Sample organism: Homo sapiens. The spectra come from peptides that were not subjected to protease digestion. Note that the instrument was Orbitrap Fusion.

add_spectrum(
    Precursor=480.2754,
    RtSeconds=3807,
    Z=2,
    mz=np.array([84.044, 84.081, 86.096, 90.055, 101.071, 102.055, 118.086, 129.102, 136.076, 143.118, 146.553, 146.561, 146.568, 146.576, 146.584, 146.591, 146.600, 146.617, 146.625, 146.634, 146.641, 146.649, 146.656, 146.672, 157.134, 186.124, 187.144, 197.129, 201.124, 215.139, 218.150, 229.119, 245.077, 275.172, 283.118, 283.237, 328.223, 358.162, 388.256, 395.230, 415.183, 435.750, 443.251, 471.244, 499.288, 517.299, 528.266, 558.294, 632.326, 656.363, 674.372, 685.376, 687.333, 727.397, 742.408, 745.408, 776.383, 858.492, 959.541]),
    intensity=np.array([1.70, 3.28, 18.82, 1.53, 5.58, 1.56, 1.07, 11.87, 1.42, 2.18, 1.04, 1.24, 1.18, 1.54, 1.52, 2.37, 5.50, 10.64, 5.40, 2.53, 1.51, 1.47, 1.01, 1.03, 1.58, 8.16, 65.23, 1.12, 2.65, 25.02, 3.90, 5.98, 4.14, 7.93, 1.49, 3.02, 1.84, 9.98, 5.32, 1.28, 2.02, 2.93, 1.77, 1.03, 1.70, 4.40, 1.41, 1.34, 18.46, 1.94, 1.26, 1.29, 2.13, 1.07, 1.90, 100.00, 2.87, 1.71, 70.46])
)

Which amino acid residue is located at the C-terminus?
It is alanine (A).

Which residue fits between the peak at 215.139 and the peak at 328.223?
That is a gap of 113.084, so it matches leucine or isoleucine (L/I) (residue mass 113.084).

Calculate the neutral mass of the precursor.
M = (m/z − 1.00728) × 2 = 958.536 Da.

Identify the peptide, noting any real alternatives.
* TIIDELGKA, probability 99%

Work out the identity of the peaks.
E-H2O immonium = 84.044, K-NH3 immonium = 84.081, L/I immonium = 86.096, y1 = 90.055, E immonium = 102.055, GK internal = 186.124, a2 = 187.144, b2-H2O = 197.129, y2-NH3 = 201.124, b2 = 215.139, y2 = 218.150, ID internal = 229.119, DE internal = 245.077, y3 = 275.172, b3 = 328.223, IDE internal = 358.162, y4 = 388.256, DELG internal = 415.183, b8^2 = 435.750, b4 = 443.251, IIDE internal = 471.244, y5-H2O = 499.288, y5 = 517.299, y6 = 632.326, b6 = 685.376, y7-H2O = 727.397, y7 = 745.408, y8 = 858.492, p = 959.541

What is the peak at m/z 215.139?
Identity of m/z 215.139: b2 - the first 2 residues (TI), charge 1+.